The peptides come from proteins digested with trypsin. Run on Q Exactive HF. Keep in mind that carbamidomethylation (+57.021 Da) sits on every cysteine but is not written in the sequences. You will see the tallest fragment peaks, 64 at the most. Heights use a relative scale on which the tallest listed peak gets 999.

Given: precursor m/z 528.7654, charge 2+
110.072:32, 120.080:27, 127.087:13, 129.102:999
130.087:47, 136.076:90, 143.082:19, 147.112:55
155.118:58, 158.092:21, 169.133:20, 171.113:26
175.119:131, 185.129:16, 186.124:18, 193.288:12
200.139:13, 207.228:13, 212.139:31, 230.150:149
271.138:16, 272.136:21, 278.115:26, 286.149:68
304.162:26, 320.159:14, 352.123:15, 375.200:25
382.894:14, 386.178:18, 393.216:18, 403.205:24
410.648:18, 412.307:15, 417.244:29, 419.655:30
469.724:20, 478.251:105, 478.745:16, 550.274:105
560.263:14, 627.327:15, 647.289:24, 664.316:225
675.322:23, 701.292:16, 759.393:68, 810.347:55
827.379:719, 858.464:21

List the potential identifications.
- TKYNFNNR, probability 0.99

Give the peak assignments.
120.080 = immonium F, 136.076 = immonium Y, 158.092 = y1-NH3, 175.119 = y1, 212.139 = b2-H2O, 230.150 = b2, 272.136 = y2-NH3, 278.115 = internal YN, 375.200 = b3-H2O, 386.178 = y3-NH3, 393.216 = b3, 403.205 = y3, 469.724 = y7-NH3^2+, 550.274 = y4, 647.289 = y5-NH3, 664.316 = y5, 810.347 = y6-NH3, 827.379 = y6

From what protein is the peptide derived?
Xaa-Pro aminopeptidase 1 (XPNPEP1, Q9NQW7), residues 547 to 554.

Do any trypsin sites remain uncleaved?
Total missed: 1 (after K2).

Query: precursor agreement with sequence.
Using the theoretical m/z of 528.7647, one obtains an error of +1.3 ppm.

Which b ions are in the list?
b2 and b3.